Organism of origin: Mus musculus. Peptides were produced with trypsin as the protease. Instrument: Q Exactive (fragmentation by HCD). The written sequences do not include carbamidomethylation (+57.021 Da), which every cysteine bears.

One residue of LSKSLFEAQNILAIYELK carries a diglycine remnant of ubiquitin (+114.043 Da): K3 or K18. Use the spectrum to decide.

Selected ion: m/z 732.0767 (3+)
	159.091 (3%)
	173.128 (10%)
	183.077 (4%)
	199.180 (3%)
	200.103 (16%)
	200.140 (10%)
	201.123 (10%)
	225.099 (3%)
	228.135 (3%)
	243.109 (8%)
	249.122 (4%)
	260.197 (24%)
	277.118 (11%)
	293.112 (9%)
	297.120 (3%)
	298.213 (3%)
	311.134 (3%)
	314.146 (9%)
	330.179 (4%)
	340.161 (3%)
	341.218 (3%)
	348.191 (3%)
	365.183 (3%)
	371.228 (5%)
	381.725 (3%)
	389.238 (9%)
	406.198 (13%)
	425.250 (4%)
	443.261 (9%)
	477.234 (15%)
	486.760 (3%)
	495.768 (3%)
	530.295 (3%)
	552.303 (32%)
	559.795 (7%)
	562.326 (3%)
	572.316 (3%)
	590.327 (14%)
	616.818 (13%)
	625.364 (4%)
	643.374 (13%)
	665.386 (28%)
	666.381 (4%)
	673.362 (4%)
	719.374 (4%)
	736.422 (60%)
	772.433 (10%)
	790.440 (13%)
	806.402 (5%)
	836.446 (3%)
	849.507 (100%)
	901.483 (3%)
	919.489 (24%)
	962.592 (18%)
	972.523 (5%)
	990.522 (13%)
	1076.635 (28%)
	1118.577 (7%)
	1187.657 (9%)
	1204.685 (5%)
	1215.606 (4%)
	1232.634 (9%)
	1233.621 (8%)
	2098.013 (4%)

The fragment evidence, y4 at 552.303, y6 at 736.422 and y7 at 849.507, agrees with K3 but not with K18. The site turns out to be K3: LSK(gg)SLFEAQNILAIYELK.

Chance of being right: 99%
Assignments: 849.507: y7; 736.422: y6; 552.303: y4; 1076.635: y9; 665.386: y5; 919.489: b7; 260.197: y2; 962.592: y8; 200.103: internal-AQ; 477.234: internal-SLFE; 590.327: internal-K(gg)SLF; 406.198: internal-IYE; 990.522: b8; 643.374: b5; 790.440: b6; 616.818: b10++; 277.118: internal-FE; 200.140: internal-NI-CO; 201.123: b2; 173.128: a2; 772.433: b6-H2O; 1187.657: y10-NH3; 1232.634: b10; 314.146: internal-AQN; 293.112: internal-YE; 389.238: y3; 443.261: b3; 243.109: internal-QN; 559.795: b9++; 1118.577: b9; 371.228: y3-H2O; 972.523: b8-H2O; 1204.685: y10; 330.179: internal-SK(gg); 425.250: y7++; 1215.606: b10-NH3; 673.362: b11++; 249.122: internal-FE-CO; 625.364: b5-H2O; 495.768: b8++; 228.135: internal-NI; 348.191: internal-SLF; 298.213: internal-ILA; 901.483: b7-H2O; 341.218: internal-NIL; 486.760: b8-H2O++; 530.295: b4